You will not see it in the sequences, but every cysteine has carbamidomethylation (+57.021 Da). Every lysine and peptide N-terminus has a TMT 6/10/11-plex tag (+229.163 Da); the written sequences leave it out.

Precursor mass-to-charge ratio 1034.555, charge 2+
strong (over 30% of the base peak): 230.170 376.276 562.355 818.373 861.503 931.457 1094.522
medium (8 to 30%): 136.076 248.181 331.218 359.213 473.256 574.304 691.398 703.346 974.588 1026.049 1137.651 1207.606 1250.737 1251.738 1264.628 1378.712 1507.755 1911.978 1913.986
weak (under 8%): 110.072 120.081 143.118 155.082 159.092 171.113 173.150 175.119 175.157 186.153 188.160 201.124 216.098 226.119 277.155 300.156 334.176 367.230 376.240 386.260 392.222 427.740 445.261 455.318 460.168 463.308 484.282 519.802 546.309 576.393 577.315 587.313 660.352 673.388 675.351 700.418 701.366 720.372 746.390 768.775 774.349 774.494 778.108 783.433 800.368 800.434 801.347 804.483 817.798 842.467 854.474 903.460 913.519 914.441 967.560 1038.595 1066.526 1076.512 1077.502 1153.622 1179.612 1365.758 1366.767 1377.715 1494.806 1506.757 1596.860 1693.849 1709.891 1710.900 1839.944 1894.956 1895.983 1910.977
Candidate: ENTEDIYLGIEWK
Match probability: 99%
Modifications: only the fixed ones; Elemental formula: C89[13C]8H148N18[15N]2O29; Calculated monoisotopic mass: 2067.0930 Da; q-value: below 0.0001; Observed mass: 2067.095 Da
Peaks accounted for: 136.076 immonium Y, 143.118 int(LG-CO), 159.092 immonium W, 171.113 int(LG), 216.098 int(NT), 230.170 whole tag, 277.155 int(IY), 300.156 int(GIE), 331.218 a1, 334.176 int(YLG), 359.213 b1, 376.276 y1, 445.261 a2, 460.168 int(NTED), 473.256 b2, 546.309 a3, 562.355 y2, 574.304 b3, 673.388 y3-H2O, 675.351 a4, 691.398 y3, 703.346 b4, 800.368 b5-H2O, 801.347 b5-NH3, 804.483 y4, 818.373 b5, 861.503 y5, 903.460 a6, 931.457 b6, 974.588 y6, 1026.049 parent-NH3 2+, 1066.526 a7, 1076.512 b7-H2O, 1077.502 b7-NH3, 1094.522 b7, 1137.651 y7, 1179.612 a8, 1207.606 b8, 1250.737 y8, 1251.738 y8 13C, 1264.628 b9, 1365.758 y9, 1366.767 y9 13C, 1377.715 b10, 1378.712 b10 13C, 1494.806 y10, 1506.757 b11, 1507.755 b11 13C, 1709.891 y12

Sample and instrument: Organism(s): Synechococcus elongatus PCC 7942 = FACHB-805. Enzyme used for proteolysis: trypsin.